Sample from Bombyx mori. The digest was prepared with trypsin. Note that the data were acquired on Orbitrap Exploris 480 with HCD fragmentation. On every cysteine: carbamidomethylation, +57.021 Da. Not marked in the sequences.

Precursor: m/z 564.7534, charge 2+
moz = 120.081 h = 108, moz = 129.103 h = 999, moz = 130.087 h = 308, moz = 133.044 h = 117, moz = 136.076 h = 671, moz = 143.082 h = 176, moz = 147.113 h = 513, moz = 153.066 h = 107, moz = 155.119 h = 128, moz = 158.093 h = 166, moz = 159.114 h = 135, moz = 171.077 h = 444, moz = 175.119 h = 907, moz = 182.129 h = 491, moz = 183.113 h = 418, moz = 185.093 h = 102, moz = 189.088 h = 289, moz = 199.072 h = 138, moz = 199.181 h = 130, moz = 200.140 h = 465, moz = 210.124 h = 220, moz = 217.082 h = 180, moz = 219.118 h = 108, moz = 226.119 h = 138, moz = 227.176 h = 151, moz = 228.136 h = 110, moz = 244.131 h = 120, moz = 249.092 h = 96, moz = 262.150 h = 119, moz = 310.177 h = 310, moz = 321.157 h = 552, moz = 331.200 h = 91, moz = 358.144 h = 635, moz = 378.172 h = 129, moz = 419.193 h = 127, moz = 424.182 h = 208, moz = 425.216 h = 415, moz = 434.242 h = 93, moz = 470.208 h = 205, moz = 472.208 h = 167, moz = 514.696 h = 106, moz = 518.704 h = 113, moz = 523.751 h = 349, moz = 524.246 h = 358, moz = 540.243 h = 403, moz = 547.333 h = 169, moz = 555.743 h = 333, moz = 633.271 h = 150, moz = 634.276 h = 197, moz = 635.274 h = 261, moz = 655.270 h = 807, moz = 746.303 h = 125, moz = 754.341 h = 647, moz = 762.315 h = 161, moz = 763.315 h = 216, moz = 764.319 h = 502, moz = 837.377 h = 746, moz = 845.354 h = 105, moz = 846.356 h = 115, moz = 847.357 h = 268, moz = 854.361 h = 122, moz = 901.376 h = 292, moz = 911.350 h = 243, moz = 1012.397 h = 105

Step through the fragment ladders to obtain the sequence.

With a charge of 2+, the precursor at m/z 564.7534 amounts to 1127.492 Da as a neutral molecule.

The y-ion series, read from the C-terminus, with a start of 19.018 (water plus a proton):
y1 175.119: +156.101 = R
y2 262.150: +87.031 = S
y3 425.216: +163.066 = Y
y4 540.243: +115.027 = D
y5 655.270: +115.027 = D
y6 754.341: +99.071 = V
y7 901.376: +147.035 = M(+15.99)
Taking the last y ion from MH+ leaves 227.12 = a mass that would fit A + R, or L/I + N, or Q + V

Sequence with mass gaps: <227.12>M[Oxidation]VDDYSR.

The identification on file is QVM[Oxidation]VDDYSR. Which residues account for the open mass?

227.12: QV, 227.127 by calculation
The whole peptide comes to 1127.492 Da, against 1127.492 measured.

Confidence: very high
What each peak is: 175.119 y1, 262.150 y2, 425.216 y3, 540.243 y4, 655.270 y5, 754.341 y6, 901.376 y7, 228.136 b2, 158.093 y1-NH3, 837.377 y7-CH4SO, 210.124 b2-H2O, 358.144 b3-NH3, 200.140 a2, 136.076 immonium Y